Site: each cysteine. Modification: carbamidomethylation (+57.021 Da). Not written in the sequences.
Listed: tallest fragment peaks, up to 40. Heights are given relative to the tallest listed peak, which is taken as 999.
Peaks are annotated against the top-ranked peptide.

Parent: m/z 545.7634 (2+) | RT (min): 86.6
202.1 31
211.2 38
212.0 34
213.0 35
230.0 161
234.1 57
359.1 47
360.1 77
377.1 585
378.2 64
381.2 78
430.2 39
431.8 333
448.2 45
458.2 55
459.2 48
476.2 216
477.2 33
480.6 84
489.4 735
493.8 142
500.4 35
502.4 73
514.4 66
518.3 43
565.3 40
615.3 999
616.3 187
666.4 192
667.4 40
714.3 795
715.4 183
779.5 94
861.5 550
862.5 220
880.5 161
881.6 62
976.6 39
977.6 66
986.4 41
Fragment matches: 234.1 [y(2)], 381.2 [y(3)], 615.3 [y(5)], 714.3 [y(6)], 861.5 [y(7)], 976.6 [y(8)], 230.0 [b(2)], 377.1 [b(3)], 476.2 [b(4)], 213.0 [b(2)-17], 359.1 [b(3)-18], 360.1 [b(3)-17], 458.2 [b(4)-18], 202.1 [a(2)], 448.2 [a(4)], 378.2 [b(3) M+1], 477.2 [b(4) M+1], 616.3 [y(5) M+1], 715.4 [y(6) M+1], 862.5 [y(7) M+1]
Proposed sequence: NDFVSFFSK
Probability: 0.99
PTMs: none | Molecular formula: C52H71N11O15 | Calculated mass: 1089.5131 Da | Share of listed intensity explained: 65% | Backbone bonds with an ion: 6 of 8 | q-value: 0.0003 | From protein: Uncharacterized protein (mhp350, Q600V4) | Organism: Mesomycoplasma hyopneumoniae | Order not fixed by the main ion series: S5-F6, S8-K9

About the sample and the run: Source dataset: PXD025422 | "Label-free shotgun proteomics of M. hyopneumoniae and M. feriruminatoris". The study's record names Mesomycoplasma hyopneumoniae 232 and Mycoplasma feriruminatoris. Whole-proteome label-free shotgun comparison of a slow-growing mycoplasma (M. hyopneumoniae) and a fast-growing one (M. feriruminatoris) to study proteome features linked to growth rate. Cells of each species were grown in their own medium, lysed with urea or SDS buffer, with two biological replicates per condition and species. Cleaved with trypsin. Measured on LTQ Orbitrap Velos (CID). Low-resolution MS/MS; allow 0.5 m/z on fragment masses.